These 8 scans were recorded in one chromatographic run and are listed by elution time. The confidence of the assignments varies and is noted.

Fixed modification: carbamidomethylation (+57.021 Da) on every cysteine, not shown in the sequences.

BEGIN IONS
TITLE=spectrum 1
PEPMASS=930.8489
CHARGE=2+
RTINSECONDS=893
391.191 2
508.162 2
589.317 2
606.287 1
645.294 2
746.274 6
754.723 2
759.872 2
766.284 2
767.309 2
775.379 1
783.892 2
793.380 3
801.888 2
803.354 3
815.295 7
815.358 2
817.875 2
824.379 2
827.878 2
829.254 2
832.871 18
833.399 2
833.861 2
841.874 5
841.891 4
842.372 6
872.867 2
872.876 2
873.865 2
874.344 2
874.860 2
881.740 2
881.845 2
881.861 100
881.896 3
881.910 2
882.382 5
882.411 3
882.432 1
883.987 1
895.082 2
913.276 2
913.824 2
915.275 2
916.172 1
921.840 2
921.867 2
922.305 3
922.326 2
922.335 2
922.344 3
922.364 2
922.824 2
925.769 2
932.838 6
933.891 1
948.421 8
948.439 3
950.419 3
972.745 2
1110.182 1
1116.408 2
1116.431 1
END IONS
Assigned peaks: 746.274: y6, 913.276: y7, 948.421: b9, 815.295: y7-H3PO4, 881.861: prec-H3PO4++, 921.840: prec-H2O++, 922.326: prec-NH3++
Call: CQTSASLEAS(+79.97)QLTMSS(+79.97)
Confidence in the match: 25%
Also possible: CQTSASLEAS(+79.97)QLTMS(+79.97)S, probability 10%; CQTSASLEASQLTMS(+79.97)S(+79.97), probability 5%
Precursor neutral mass: 1859.683 Da

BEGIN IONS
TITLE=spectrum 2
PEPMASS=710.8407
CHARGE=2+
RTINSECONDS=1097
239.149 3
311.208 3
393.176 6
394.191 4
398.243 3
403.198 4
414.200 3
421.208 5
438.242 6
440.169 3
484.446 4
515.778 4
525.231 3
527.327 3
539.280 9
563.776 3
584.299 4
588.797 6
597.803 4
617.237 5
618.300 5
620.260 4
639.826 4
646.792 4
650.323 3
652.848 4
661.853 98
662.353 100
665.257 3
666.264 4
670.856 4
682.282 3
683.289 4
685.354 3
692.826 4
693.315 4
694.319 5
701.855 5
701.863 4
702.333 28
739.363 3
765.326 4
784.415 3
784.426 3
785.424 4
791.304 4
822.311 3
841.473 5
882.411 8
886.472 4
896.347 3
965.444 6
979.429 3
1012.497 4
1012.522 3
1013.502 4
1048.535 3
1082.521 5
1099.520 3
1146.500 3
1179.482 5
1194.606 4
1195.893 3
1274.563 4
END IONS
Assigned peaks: 438.242: y3, 539.280: y4, 1012.497: y9, 1179.482: y10, 646.792: y11++, 682.282: b6, 882.411: b8, 1146.500: b10, 1274.563: b11, 421.208: y3-NH3, 1194.606: y11-H3PO4, 597.803: y11-H3PO4++, 311.208: b3-H3PO4, 398.243: b4-H3PO4, 584.299: b6-H3PO4, 665.257: b6-NH3, 685.354: b7-H3PO4, 765.326: b7-H2O, 784.415: b8-H3PO4, 965.444: b9-H2O, 1048.535: b10-H3PO4, 588.797: b11-H3PO4++, 661.853: prec-H3PO4++, 702.333: prec-NH3++, 393.176: int TYQ, 662.353: prec-H3PO4++ isotope, 1013.502: y9 isotope
Call: KLS(+79.97)SGETVTYQK
Confidence in the match: 95%
Also possible: KLSS(+79.97)GETVTYQK, probability 5%
Theoretical neutral mass: 1419.6647 Da; Precursor error: +1.5 ppm; Backbone bonds with an ion: 8 of 11; Protein's organism: Homo sapiens; Precursor neutral mass: 1419.667 Da

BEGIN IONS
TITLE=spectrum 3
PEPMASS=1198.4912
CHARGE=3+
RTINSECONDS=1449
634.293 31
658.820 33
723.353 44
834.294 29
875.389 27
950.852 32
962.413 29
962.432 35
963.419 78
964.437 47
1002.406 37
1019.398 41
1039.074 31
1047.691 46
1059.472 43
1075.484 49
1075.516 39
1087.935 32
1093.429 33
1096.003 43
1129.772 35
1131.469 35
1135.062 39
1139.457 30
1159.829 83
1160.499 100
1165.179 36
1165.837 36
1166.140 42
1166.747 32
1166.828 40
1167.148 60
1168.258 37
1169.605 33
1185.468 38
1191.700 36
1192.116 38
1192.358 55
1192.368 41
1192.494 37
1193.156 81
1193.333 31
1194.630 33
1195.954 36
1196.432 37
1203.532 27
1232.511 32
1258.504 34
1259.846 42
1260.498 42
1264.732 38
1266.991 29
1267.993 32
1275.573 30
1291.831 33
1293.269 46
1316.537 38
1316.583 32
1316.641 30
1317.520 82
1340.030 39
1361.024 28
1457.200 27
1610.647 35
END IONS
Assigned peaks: 875.389: y7, 962.413: y8, 1075.516: y9, 1316.641: y11, 658.820: y11++, 723.353: y12++, 1232.511: y21++, 1340.030: y23++, 1002.406: b9, 1195.954: b21++, 1316.537: b23++, 950.852: b17-H2O++, 1165.837: prec-H3PO4+++, 1192.494: prec-H2O+++
Call: KGNENQDESQTS(+79.97)ASSCDETEIQISNQEEAER
Confidence in the match: 20%
Also possible: KGNENQDESQTSAS(+79.97)SCDETEIQISNQEEAER, probability 20%; KGNENQDESQTSASS(+79.97)CDETEIQISNQEEAER, probability 15%; KGNENQDES(+79.97)QTSASSCDETEIQISNQEEAER, probability 10%
Precursor neutral mass: 3592.452 Da

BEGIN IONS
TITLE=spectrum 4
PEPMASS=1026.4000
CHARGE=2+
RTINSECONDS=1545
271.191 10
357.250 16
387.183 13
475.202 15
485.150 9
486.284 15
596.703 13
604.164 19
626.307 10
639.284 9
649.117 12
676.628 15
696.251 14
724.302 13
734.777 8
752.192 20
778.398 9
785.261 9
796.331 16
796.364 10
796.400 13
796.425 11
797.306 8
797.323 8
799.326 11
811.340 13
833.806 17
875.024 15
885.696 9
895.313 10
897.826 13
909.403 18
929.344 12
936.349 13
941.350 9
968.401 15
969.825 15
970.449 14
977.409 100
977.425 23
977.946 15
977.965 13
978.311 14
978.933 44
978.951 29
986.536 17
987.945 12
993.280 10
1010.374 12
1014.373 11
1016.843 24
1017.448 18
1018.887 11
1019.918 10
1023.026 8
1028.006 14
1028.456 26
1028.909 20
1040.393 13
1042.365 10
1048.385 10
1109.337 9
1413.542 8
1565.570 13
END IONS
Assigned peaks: 357.250: y3, 486.284: y4, 778.398: y6, 897.826: y14++, 941.350: y15++, 387.183: b4, 734.777: b13-H3PO4++, 977.409: prec-H3PO4++
Call: VASETHS(+79.97)EGS(+79.97)EYEELPK
Confidence in the match: 55%
Also possible: VASET(+79.97)HS(+79.97)EGSEYEELPK, probability 20%; VASET(+79.97)HSEGS(+79.97)EYEELPK, probability 10%
Protein's organism: Homo sapiens; Precursor neutral mass: 2050.785 Da

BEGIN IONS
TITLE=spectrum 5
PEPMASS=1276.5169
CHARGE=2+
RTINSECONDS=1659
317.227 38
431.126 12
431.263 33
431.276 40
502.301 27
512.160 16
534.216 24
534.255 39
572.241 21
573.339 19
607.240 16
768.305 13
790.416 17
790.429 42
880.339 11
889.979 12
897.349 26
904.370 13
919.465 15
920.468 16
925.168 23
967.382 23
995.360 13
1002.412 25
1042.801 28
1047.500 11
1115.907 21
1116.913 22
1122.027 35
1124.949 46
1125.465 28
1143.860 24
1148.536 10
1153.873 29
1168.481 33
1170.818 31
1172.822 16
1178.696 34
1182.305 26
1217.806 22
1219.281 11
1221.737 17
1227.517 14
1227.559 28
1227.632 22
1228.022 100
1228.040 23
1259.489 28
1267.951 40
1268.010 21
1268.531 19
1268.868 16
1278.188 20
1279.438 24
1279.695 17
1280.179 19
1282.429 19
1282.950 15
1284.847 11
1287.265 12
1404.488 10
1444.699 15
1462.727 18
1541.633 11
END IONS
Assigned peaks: 431.263: y5, 502.301: y6, 573.339: y7, 1047.500: y11, 1148.536: y12, 1541.633: y15, 1124.949: y21++, 1168.481: y22++, 768.305: b7, 897.349: b8, 1404.488: b12, 534.216: b5-H2O, 1227.517: prec-H3PO4++, 1268.010: prec-NH3++
Call: ESSTFTDENPS(+79.97)ETEESEAAGGIGK
Confidence in the match: 85%
Also possible: n/a
Theoretical neutral mass: 2551.0123 Da; Precursor error: +2.7 ppm; Backbone bonds with an ion: 10 of 23; Protein's organism: Homo sapiens; Precursor neutral mass: 2551.019 Da

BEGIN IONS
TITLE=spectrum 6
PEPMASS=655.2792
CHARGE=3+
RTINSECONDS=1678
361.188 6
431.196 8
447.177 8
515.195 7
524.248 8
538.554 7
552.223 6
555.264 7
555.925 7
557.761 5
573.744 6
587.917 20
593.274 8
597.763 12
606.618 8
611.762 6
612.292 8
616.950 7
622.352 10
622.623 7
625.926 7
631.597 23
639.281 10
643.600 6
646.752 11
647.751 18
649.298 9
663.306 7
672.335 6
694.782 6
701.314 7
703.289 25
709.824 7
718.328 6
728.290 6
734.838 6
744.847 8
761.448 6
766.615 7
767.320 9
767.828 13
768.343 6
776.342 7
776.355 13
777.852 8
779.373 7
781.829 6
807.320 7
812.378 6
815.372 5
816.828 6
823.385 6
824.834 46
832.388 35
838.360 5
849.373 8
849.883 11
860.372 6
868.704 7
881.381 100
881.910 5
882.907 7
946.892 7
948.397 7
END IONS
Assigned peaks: 646.752: y11++, 703.289: y12++, 767.320: y13++, 824.834: y14++, 881.381: y15++, 587.917: y15+++, 946.892: y16++, 631.597: y16+++, 431.196: b4, 672.335: b6, 524.248: y10-H3PO4++, 597.763: y11-H3PO4++, 694.782: y12-NH3++, 718.328: y13-H3PO4++, 832.388: y15-H3PO4++, 849.373: y15-CH4SO++, 622.623: prec-H3PO4+++, 767.828: y13++ isotope
Call: AMLDQLM(+15.99)GTSRDGDT(+79.97)TR
Confidence in the match: 30%
Also possible: AMLDQLM(+15.99)GTS(+79.97)RDGDTTR, probability 25%; AMLDQLM(+15.99)GTSRDGDTT(+79.97)R, probability 20%; AMLDQLM(+15.99)GT(+79.97)SRDGDTTR, probability 10%
Protein's organism: Homo sapiens; Precursor neutral mass: 1962.816 Da

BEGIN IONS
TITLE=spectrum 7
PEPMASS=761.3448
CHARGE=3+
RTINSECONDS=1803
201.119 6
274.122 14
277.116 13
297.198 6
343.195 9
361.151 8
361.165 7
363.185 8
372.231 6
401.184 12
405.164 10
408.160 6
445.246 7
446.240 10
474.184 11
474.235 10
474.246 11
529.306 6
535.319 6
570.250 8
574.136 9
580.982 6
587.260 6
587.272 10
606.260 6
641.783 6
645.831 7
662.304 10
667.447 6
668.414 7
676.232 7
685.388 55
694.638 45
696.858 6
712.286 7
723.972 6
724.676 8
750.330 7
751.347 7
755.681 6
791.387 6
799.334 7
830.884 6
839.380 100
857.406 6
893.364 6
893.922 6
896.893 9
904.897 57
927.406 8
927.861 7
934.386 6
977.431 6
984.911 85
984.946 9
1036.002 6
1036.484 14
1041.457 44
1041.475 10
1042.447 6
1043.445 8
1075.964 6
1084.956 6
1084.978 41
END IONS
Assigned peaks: 363.185: y3, 685.388: y6, 343.195: y6++, 839.380: y14++, 904.897: y15++, 984.911: y16++, 1041.457: y17++, 694.638: y17+++, 1084.978: y18++, 474.235: b4, 1036.002: y18-H3PO4++, 1075.964: y18-H2O++, 587.272: b5-H2O, 446.240: a4, 755.681: prec-NH3+++, 274.122: int LC, 361.151: int SLC, 405.164: int LCM, 570.250: int PESQQ
Call: ISLCMPESQQQNT(+79.97)PPKSEK
Confidence in the match: 85%
Also possible: ISLCMPES(+79.97)QQQNTPPKSEK, probability 5%
Theoretical neutral mass: 2281.0120 Da; Precursor error: +0.3 ppm; Backbone bonds with an ion: 7 of 18; Protein's organism: Homo sapiens; Precursor neutral mass: 2281.013 Da

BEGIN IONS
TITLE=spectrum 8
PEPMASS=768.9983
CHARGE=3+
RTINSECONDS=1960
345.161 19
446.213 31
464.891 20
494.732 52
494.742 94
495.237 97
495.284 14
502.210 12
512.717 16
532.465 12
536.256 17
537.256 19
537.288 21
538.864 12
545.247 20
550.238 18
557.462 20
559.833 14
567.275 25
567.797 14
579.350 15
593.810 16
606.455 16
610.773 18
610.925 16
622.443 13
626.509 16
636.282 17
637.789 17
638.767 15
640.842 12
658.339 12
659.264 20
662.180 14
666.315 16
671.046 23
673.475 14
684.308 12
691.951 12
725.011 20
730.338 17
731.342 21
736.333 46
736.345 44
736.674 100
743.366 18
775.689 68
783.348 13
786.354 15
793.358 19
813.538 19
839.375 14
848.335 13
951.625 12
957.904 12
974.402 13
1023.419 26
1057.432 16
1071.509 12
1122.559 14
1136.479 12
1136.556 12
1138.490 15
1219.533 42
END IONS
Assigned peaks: 446.213: y9++, 494.742: y10++, 793.358: b7, 1023.419: b9, 659.264: b11++, 345.161: y7-H2O++, 1071.509: y11-H3PO4, 536.256: y11-H3PO4++, 1219.533: b11-H3PO4, 1057.432: b20-NH3++, 736.333: prec-H3PO4+++, 736.674: prec-H3PO4+++ isotope
Call: ARS(+79.97)VDALDDLT(+79.97)PPSTAESGSR
Confidence in the match: 85%
Also possible: n/a
Theoretical neutral mass: 2303.9672 Da; Precursor error: +2.5 ppm; Backbone bonds with an ion: 4 of 20; Protein's organism: Homo sapiens; Precursor neutral mass: 2303.973 Da

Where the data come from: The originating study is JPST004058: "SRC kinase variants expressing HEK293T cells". The sample derives from Homo sapiens. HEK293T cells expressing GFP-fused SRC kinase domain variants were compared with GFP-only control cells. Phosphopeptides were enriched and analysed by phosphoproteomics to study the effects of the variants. Recorded for this sample: strain: HEK293T; material: cell lysate; extract: TiO2 phosphopeptide enrichment; genotype: GFP only (control). Cleavage enzyme: trypsin.